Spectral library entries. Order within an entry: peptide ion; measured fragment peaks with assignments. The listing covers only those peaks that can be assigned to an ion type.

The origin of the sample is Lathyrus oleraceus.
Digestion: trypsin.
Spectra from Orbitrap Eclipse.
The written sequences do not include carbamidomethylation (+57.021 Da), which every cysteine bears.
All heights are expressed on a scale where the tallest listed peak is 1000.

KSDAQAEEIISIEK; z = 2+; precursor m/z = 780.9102
129.1019 ... 1000 <y1-H2O>, 130.0859 ... 287 <y1-NH3>, 147.1127 ... 487 <y1>, 173.1284 ... 170 <internal IS-CO>, 201.1249 ... 210 <internal IS>,
258.1447 ... 496 <y2-H2O>, 276.1566 ... 501 <y2>, 402.1985 ... 203 <b4>, 476.2728 ... 440 <y4>, 589.3556 ... 275 <y5>,
771.9008 ... 348 <parent-H2O 2+>, 772.3914 ... 211 <parent-NH3 2+>, 859.3882 ... 582 <b8>, 960.5311 ... 245 <y8>, 972.4650 ... 719 <b9>,
1031.5618 ... 419 <y9>, 1085.5551 ... 298 <b10>, 1154.5800 ... 266 <b11-H2O>, 1159.6130 ... 260 <y10>, 1172.5759 ... 391 <b11>,
1230.6376 ... 218 <y11>, 1432.7148 ... 317 <y13>
Certainty: high

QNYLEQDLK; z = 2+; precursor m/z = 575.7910
84.0441 ... 163 <imm. E-H2O>, 84.0805 ... 194 <imm. K-NH3>, 86.0962 ... 129 <imm. L/I>, 129.1018 ... 832 <y1-H2O>, 130.0858 ... 394 <y1-NH3>,
136.0753 ... 783 <imm. Y>, 147.1126 ... 733 <y1>, 225.0982 ... 216 <b2-H2O>, 226.0823 ... 241 <b2-NH3>, 242.1863 ... 133 <y2-H2O>,
243.1087 ... 175 <b2>, 260.1970 ... 590 <y2>, 375.2242 ... 228 <y3>, 388.1622 ... 130 <b3-H2O>, 389.1459 ... 385 <b3-NH3>,
486.2536 ... 116 <y4-NH3>, 501.2464 ... 117 <b4-H2O>, 503.2823 ... 315 <y4>, 566.7878 ... 847 <parent-H2O 2+>, 614.3145 ... 300 <y5-H2O>,
630.2892 ... 128 <b5-H2O>, 632.3251 ... 1000 <y5>, 745.4085 ... 688 <y6>, 873.3728 ... 502 <b7-H2O>, 908.4722 ... 471 <y7>
Certainty: high

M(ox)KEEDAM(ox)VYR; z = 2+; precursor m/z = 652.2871
175.1187 ... 163 <y1>, 212.1393 ... 355 <b2-CH4SO>, 259.1117 ... 51 <b2-NH3>, 276.1379 ... 321 <b2>, 321.1560 ... 51 <y2-NH3>,
338.1824 ... 111 <y2>, 341.1821 ... 109 <b3-CH4SO>, 387.1709 ... 57 <b3-H2O>, 405.1812 ... 195 <b3>, 437.2513 ... 88 <y3>,
520.2901 ... 79 <y4-CH4SO>, 534.2258 ... 62 <b4>, 546.7711 ... 88 <y9-CH4SO 2+>, 578.7710 ... 208 <y9 2+>, 584.2868 ... 66 <y4>,
585.2526 ... 44 <b5-CH4SO>, 591.3262 ... 270 <y5-CH4SO>, 620.2891 ... 1000 <parent-CH4SO 2+>, 649.2498 ... 64 <b5>, 655.3250 ... 232 <y5>,
706.3544 ... 204 <y6-CH4SO>, 770.3516 ... 262 <y6>, 835.3967 ... 411 <y7-CH4SO>, 881.3859 ... 53 <y7-H2O>, 899.3951 ... 492 <y7>,
964.4384 ... 782 <y8-CH4SO>, 1010.4263 ... 105 <y8-H2O>, 1028.4366 ... 720 <y8>, 1092.5315 ... 66 <y9-CH4SO>, 1156.5269 ... 57 <y9>
Certainty: high

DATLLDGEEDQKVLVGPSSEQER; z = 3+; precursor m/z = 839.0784
159.0759 ... 85 <a2>, 175.1185 ... 38 <y1>, 187.0709 ... 55 <b2>, 187.1438 ... 59 <internal TL-CO>, 215.1388 ... 29 <internal TL>,
242.1131 ... 46 <internal GPS>, 260.1239 ... 24 <a3>, 270.1084 ... 252 <b3-H2O>, 288.1192 ... 232 <b3>, 342.2020 ... 22 <internal LLD>,
383.1928 ... 208 <b4-H2O>, 401.2033 ... 115 <b4>, 416.6938 ... 114 <y7 2+>, 432.2209 ... 38 <y3>, 443.2513 ... 24 <internal TLLD>,
445.2046 ... 56 <y8 2+>, 496.2768 ... 41 <b5-H2O>, 514.2876 ... 75 <b5>, 561.2616 ... 24 <y4>, 611.3041 ... 23 <b6-H2O>,
629.3145 ... 31 <b6>, 648.2949 ... 68 <y5>, 658.3027 ... 43 <b12 2+>, 728.8912 ... 41 <y13 2+>, 735.3266 ... 87 <y6>,
815.3715 ... 37 <b8>, 832.3796 ... 463 <y7>, 871.3940 ... 23 <y8-H2O>, 872.3784 ... 40 <y8-NH3>, 889.4012 ... 1000 <y8>,
943.9586 ... 160 <y17 2+>, 988.4695 ... 482 <y9>, 992.9619 ... 36 <y18-NH3 2+>, 1001.4701 ... 263 <y18 2+>, 1049.0071 ... 24 <y19-H2O 2+>,
1058.0138 ... 225 <y19 2+>, 1101.5531 ... 327 <y10>, 1114.5527 ... 74 <y20 2+>, 1187.5077 ... 49 <b11>, 1200.6211 ... 132 <y11>,
1315.6002 ... 41 <b12>, 1328.7159 ... 33 <y12>, 1414.6685 ... 78 <b13>, 1527.7488 ... 39 <b14>
Certainty: high

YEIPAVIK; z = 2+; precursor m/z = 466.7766
84.0441 ... 57 <imm. E-H2O>, 84.0805 ... 77 <imm. K-NH3>, 86.0962 ... 225 <imm. L/I>, 102.0547 ... 35 <imm. E>, 129.1019 ... 155 <y1-H2O>,
130.0859 ... 59 <y1-NH3>, 136.0754 ... 1000 <imm. Y>, 141.1020 ... 44 <internal PA-CO>, 147.1126 ... 102 <y1>, 169.0970 ... 142 <internal PA>,
183.1491 ... 44 <internal IP-CO>, 211.1441 ... 28 <internal IP>, 242.1857 ... 22 <y2-H2O>, 260.1968 ... 139 <y2>, 264.1810 ... 45 <y5 2+>,
265.1183 ... 626 <a2>, 268.1656 ... 388 <internal PAV>, 282.1815 ... 51 <internal IPA>, 293.1135 ... 506 <b2>, 359.2655 ... 73 <y3>,
381.2501 ... 221 <internal IPAV>, 430.3029 ... 41 <y4>, 527.3555 ... 603 <y5>, 640.4393 ... 314 <y6>, 751.4718 ... 42 <y7-H2O>,
769.4832 ... 131 <y7>
Certainty: high